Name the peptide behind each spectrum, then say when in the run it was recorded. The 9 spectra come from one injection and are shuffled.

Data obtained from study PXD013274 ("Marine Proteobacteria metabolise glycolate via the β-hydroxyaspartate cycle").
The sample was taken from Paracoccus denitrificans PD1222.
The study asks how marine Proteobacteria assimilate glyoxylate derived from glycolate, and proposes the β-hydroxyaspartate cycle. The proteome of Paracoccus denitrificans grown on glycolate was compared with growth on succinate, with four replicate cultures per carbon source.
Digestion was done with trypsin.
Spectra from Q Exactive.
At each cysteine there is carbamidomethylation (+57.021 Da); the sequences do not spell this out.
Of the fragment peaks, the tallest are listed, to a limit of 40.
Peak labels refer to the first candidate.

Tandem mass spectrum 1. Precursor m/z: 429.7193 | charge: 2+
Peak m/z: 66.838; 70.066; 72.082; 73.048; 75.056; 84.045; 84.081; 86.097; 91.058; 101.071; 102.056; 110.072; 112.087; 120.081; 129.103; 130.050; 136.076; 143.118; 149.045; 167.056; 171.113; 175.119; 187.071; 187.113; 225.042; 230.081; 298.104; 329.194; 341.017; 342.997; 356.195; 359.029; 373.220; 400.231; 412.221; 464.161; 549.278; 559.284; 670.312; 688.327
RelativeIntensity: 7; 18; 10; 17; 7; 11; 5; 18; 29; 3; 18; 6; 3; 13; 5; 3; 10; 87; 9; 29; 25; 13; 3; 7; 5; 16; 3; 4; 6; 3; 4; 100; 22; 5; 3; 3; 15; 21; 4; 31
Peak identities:
ion	m/z
imm P	70.066
imm E-H2O	84.045
imm L/I	86.097
imm E	102.056
imm R-NH3	112.087
a2	143.118
b2	171.113
y1	175.119
int(EG)	187.071
y3-NH3	356.195
y3	373.220
y5	559.284
y6-H2O	670.312
y6	688.327
Call: GIEGEPTR
Assignment confidence: very high
Not ruled out: none in contention
Eluted at 13.3 min

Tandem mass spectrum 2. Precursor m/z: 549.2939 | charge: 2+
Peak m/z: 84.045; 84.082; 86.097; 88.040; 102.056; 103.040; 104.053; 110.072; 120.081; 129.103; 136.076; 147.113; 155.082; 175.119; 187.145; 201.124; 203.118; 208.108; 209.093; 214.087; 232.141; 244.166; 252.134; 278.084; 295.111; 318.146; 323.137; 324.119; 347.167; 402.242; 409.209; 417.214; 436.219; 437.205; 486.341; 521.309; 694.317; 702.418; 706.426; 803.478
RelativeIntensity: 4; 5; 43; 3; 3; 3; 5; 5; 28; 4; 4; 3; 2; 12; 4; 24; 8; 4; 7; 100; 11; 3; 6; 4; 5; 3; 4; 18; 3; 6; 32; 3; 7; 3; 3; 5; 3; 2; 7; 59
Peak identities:
ion	m/z
imm L/I	86.097
imm M	104.053
imm F	120.081
imm Y	136.076
y1	175.119
b2	295.111
int(PGY)	318.146
y7++	402.242
int(PGYV)	417.214
y4	486.341
y6	706.426
y7	803.478
Call: FM[Oxidation]PGYVLVR
Assignment confidence: very high
Not ruled out: none in contention
Eluted at 62.3 min

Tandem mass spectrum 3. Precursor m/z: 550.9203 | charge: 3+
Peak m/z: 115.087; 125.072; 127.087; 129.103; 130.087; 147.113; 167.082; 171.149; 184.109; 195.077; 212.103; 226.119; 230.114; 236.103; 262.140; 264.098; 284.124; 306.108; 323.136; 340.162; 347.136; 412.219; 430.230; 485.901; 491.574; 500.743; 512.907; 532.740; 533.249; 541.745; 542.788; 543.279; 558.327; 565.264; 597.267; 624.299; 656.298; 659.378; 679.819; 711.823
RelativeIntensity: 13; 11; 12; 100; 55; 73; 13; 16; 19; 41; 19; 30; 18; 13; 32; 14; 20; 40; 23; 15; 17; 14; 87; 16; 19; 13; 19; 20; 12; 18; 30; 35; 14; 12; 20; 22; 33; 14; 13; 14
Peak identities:
ion	m/z
y1-H2O	129.103
y1-NH3	130.087
y1	147.113
a2	184.109
b2-NH3	195.077
b2	212.103
int(PQ)	226.119
int(QT)	230.114
y2	262.140
int(PAD)	284.124
b3-NH3	323.136
b3	340.162
y4-H2O	412.219
y4	430.230
y13+++	512.907
y9-H2O++	532.740
y9++	541.745
y5	558.327
y10-NH3++	597.267
y11-CH4SO++	624.299
y11++	656.298
y6	659.378
y12-NH3++	711.823
Call: NPQTQEM[Oxidation]M[Oxidation]TKPADK
Assignment confidence: very high
Not ruled out: none in contention
Eluted at 17.2 min

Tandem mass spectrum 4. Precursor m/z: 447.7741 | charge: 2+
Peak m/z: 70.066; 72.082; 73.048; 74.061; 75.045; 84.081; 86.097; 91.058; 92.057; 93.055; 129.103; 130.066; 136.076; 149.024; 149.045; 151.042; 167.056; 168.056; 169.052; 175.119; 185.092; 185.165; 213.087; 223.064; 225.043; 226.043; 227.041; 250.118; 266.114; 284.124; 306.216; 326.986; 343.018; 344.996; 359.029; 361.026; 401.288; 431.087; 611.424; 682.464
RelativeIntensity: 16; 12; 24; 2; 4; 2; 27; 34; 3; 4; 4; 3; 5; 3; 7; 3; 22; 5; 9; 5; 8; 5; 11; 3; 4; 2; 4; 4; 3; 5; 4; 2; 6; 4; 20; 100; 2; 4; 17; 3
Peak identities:
ion	m/z
imm P	70.066
imm L/I	86.097
y1	175.119
a2	185.092
b2	213.087
b3-H2O	266.114
b3	284.124
y5++	306.216
y3	401.288
y5	611.424
y6	682.464
Call: DPAPLILR
Assignment confidence: very high
Not ruled out: none in contention
Eluted at 58.8 min

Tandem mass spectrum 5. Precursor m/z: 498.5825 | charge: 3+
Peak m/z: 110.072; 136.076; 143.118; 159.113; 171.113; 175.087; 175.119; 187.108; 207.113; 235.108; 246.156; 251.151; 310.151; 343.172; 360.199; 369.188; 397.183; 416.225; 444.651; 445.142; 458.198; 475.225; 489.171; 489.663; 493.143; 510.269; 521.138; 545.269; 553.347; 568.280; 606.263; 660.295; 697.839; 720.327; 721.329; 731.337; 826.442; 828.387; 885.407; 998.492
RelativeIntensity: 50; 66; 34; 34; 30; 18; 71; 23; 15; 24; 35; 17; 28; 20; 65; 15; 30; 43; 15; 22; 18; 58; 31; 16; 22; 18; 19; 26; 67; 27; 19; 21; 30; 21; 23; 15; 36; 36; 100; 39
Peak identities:
ion	m/z
imm H	110.072
a2	159.113
y1	175.119
b2	187.108
int(TAH)	310.151
int(STAH)	397.183
y4	416.225
y5	545.269
y11++	568.280
y6	660.295
y14++	697.839
y7	731.337
y8	828.387
y9	885.407
y10	998.492
Call: VSTAHLGPADESGPR
Assignment confidence: very high
Not ruled out: none in contention
Eluted at 21.3 min

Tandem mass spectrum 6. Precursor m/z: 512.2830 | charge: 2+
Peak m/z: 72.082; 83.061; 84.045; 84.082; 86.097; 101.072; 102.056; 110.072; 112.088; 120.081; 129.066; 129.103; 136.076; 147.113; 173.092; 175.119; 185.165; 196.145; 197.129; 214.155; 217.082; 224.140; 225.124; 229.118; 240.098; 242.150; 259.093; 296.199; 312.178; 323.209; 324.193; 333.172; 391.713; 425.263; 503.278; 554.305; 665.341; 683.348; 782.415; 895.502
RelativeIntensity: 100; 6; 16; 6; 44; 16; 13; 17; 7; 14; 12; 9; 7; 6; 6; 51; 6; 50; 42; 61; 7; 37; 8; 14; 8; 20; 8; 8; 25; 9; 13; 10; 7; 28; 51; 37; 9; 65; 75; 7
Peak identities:
ion	m/z
imm V	72.082
imm E-H2O	84.045
imm L/I	86.097
a1	101.072
imm E	102.056
imm H	110.072
imm R-NH3	112.088
y1	175.119
a2	214.155
b2-H2O	224.140
b2-NH3	225.124
int(VE)	229.118
b2	242.150
int(EE)	259.093
y2	312.178
b3-H2O	323.209
b3-NH3	324.193
y5-H2O++	333.172
y6++	391.713
y3	425.263
p-H2O++	503.278
y4	554.305
y5-H2O	665.341
y5	683.348
y6	782.415
y7	895.502
Call: QLVEELHR
Assignment confidence: very high
Not ruled out: none in contention
Eluted at 25.2 min

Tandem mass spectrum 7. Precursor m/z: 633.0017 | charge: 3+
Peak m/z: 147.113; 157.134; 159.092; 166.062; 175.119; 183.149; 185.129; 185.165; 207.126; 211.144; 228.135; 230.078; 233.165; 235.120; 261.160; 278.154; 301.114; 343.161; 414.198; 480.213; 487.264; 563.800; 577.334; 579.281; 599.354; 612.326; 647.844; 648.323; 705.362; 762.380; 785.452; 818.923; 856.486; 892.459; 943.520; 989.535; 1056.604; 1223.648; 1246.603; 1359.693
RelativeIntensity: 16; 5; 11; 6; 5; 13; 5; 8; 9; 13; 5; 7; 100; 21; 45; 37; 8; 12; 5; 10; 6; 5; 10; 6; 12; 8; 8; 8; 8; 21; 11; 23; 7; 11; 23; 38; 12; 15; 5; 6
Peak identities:
ion	m/z
y1	147.113
int(PH-CO)	207.126
int(IN)	228.135
int(ND)	230.078
a2	233.165
int(PH)	235.120
b2	261.160
y2	278.154
int(NDA)	301.114
int(IND)	343.161
int(INDA)	414.198
y4	480.213
y10++	563.800
y5	579.281
y11++	612.326
y12++	647.844
y13++	705.362
y14++	762.380
y15++	818.923
y16++	892.459
y9	989.535
y11	1223.648
Call: LFINDAPHPTLVVSDMK
Assignment confidence: very high
Not ruled out: none in contention
Likely also present: LPLSASVPDVIR (2+), giving y1 175.119, b2 211.144, y5 599.354, y7 785.452, y8 856.486, y9 943.520, y10 1056.604
Eluted at 80.8 min

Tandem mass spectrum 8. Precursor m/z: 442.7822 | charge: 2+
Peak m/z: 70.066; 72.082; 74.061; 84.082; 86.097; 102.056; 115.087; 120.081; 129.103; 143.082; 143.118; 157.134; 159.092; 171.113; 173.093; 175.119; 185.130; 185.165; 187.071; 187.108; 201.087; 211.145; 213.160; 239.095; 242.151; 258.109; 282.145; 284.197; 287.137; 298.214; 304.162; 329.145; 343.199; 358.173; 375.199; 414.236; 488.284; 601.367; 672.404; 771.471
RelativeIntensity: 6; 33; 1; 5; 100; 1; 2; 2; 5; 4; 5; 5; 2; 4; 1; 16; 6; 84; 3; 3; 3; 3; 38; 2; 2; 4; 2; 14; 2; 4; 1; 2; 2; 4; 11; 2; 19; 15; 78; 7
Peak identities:
ion	m/z
imm V	72.082
imm L/I	86.097
imm E	102.056
int(VA-CO)	143.118
int(AL-CO)	157.134
int(VA)	171.113
int(AE-CO)	173.093
y1	175.119
int(AL)	185.130
a2	185.165
int(AE)	201.087
b2	213.160
b3	284.197
y2-NH3	287.137
int(ALL)	298.214
y2	304.162
y3-NH3	358.173
y3	375.199
y4	488.284
y5	601.367
y6	672.404
y7	771.471
Call: LVALLAER
Assignment confidence: very high
Not ruled out: none in contention
Eluted at 58.6 min

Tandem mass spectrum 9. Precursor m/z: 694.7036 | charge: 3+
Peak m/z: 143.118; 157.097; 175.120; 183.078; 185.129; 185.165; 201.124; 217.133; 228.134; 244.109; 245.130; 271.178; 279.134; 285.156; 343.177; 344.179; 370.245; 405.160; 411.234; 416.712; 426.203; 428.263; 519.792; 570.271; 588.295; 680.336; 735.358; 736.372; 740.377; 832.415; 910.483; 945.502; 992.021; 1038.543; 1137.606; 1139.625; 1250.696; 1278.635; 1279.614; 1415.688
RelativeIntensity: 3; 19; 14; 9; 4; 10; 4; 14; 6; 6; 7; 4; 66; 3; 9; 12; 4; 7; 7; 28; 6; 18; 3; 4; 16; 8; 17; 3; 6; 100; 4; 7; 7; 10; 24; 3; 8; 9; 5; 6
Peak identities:
ion	m/z
b2	157.097
y1	175.120
int(AI)	185.129
int(PF-CO)	217.133
b3	228.134
int(PF)	245.130
b4	285.156
int(PFC)	405.160
y4-NH3	411.234
y7++	416.712
y4	428.263
y5	588.295
y6	735.358
y7	832.415
y8	945.502
y19++	992.021
b12	1137.606
b13	1250.696
y11	1278.635
y12	1415.688
Call: VGAGLGIVHDFAIPFCPGVR
Assignment confidence: very high
Not ruled out: none in contention
Eluted at 109.2 min